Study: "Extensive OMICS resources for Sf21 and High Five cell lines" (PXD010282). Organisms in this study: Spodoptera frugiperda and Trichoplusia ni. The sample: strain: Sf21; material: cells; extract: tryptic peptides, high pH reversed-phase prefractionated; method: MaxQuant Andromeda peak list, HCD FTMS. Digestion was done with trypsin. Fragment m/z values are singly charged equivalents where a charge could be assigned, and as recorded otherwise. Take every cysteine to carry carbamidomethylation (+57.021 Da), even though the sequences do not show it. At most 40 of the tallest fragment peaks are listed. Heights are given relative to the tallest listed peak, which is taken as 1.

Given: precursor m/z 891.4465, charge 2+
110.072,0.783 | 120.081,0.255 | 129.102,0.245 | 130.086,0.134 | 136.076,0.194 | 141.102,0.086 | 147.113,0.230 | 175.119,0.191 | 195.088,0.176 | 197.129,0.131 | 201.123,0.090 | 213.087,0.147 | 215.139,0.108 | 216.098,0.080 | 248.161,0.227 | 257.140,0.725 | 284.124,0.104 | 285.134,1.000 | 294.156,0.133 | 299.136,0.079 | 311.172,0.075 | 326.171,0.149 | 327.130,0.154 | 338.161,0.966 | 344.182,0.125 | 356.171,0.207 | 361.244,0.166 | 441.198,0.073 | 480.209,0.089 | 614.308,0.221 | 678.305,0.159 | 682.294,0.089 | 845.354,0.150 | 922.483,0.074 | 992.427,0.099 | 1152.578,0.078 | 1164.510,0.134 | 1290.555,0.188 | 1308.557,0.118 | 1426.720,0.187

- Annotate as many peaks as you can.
  147.113  y1
248.161  y2
361.244  y3
1426.720  y12
285.134  b2
356.171  b3
682.294  b6
845.354  b7
992.427  b8
1308.557  b11
129.102  y1-H2O
130.086  y1-NH3
338.161  b3-H2O
1290.555  b11-H2O
257.140  a2
197.129  int TI-H2O
215.139  int TI
216.098  int TN
327.130  int PND
110.072  imm(H)
120.081  imm(F)
136.076  imm(Y)

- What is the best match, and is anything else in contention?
  HFAPNDYFTNTILTK, 99%